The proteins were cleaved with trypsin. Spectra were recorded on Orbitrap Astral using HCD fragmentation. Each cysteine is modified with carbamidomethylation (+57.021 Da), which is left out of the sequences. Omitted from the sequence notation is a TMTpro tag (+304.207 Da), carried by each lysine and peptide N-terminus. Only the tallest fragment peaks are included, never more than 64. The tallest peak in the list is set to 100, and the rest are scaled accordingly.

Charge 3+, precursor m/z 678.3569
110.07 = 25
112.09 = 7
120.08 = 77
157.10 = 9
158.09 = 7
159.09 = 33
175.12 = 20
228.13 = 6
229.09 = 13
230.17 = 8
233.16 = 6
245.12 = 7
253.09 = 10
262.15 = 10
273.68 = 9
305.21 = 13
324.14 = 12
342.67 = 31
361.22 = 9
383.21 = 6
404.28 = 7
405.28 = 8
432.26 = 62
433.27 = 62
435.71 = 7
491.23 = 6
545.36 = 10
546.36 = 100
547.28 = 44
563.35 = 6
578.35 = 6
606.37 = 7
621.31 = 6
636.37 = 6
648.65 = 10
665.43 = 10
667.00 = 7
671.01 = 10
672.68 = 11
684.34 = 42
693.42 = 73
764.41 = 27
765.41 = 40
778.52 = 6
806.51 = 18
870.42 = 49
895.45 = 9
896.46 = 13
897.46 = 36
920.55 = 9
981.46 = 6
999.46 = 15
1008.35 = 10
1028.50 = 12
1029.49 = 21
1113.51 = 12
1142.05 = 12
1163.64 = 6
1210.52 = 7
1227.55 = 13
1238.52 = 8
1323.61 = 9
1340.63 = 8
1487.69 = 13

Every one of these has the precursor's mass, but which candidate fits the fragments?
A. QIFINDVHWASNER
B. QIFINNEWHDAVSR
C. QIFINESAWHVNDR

QIFINNEWHDAVSR, choice B.

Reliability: very strong
Annotation:
| m/z | ion |
|---|---|
| 175.12 | y1 |
| 262.15 | y2 |
| 361.22 | y3 |
| 432.26 | y4 |
| 547.28 | y5 |
| 684.34 | y6 |
| 342.67 | y6(2+) |
| 870.42 | y7 |
| 435.71 | y7(2+) |
| 999.46 | y8 |
| 1113.51 | y9 |
| 1227.55 | y10 |
| 1340.63 | y11 |
| 1487.69 | y12 |
| 433.27 | b1 |
| 546.36 | b2 |
| 693.42 | b3 |
| 806.51 | b4 |
| 920.55 | b5 |
| 1163.64 | b7 |
| 158.09 | y1-NH3 |
| 245.12 | y2-NH3 |
| 981.46 | y8-H2O |
| 491.23 | y8-H2O(2+) |
| 1210.52 | y10-NH3 |
| 1323.61 | y11-NH3 |
| 405.28 | a1 |
| 665.43 | a3 |
| 672.68 | prec-NH3(3+) |
| 228.13 | internal-IN |
| 229.09 | internal-NN |
| 253.09 | internal-HD |
| 324.14 | internal-WH |
| 110.07 | immonium H |
| 112.09 | immonium R-NH3 |
| 120.08 | immonium F |
| 159.09 | immonium W |
| 305.21 | tag ion |